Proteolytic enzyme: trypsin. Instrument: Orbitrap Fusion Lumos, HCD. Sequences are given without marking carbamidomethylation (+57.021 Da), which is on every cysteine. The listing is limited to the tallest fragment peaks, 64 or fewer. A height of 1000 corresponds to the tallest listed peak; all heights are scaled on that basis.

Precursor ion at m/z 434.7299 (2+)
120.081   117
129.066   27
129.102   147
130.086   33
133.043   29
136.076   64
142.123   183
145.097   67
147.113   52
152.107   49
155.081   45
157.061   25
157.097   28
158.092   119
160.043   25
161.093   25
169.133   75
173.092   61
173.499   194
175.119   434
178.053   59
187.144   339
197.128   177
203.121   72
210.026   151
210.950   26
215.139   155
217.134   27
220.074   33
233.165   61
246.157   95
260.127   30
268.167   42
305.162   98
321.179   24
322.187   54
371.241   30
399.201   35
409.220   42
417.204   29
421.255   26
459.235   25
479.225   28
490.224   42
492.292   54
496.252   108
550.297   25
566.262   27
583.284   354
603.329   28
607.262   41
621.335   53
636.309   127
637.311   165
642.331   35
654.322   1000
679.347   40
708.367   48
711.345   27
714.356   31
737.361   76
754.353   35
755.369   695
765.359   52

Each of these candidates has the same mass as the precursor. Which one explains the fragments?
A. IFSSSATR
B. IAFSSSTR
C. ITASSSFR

The answer is ITASSSFR, option C. The counts of b and y ions that match are 2 for A, 2 for B and 8 for C.

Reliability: 0.99
Ions assigned: 654.322 y6, 755.369 y7, 175.119 y1, 583.284 y5, 187.144 a2, 197.128 b2-H2O, 215.139 b2, 636.309 y6-H2O, 158.092 y1-NH3, 120.081 imm(F), 496.252 y4, 305.162 y2-NH3, 737.361 y7-H2O, 145.097 int TA-CO, 173.092 int TA, 322.187 y2, 155.081 int TA-H2O, 268.167 b3-H2O, 409.220 y3, 479.225 y4-NH3, 566.262 y5-NH3